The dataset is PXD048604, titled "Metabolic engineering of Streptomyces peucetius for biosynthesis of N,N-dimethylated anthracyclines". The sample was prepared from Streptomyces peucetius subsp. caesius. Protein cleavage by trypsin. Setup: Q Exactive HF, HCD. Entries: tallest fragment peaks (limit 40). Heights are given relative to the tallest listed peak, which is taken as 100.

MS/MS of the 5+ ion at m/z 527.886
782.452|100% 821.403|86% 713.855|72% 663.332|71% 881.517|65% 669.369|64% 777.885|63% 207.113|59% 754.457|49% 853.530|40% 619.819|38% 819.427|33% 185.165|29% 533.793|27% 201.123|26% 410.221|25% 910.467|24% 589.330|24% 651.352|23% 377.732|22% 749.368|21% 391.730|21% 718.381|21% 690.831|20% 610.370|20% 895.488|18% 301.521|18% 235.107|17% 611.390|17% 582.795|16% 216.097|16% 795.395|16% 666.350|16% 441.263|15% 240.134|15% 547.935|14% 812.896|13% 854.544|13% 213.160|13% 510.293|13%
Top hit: SLRPGGTLVISGATSGDRPSHAELTR - fair or SLRPGGTIVISGATSGDRPSHAELTR - speculative
The I/L forms fit the peaks equally well.
Observed mass: 2634.394 Da
Fragment ions for the first candidate: 185.165 = internal-LV-CO; 201.123 = b2; 213.160 = internal-LV; 216.097 = internal-GGT; 391.730 = b8++; 441.263 = b9++; 533.793 = y9++; 547.935 = y16+++; 582.795 = y10-NH3++; 589.330 = y5; 619.819 = y11++; 651.352 = b7-H2O; 663.332 = y12++; 669.369 = b7; 713.855 = y13++; 749.368 = y14++; 754.457 = a8; 777.885 = y15++; 782.452 = b8; 812.896 = y16-NH3++; 821.403 = y16++; 853.530 = a9; 881.517 = b9; 910.467 = y8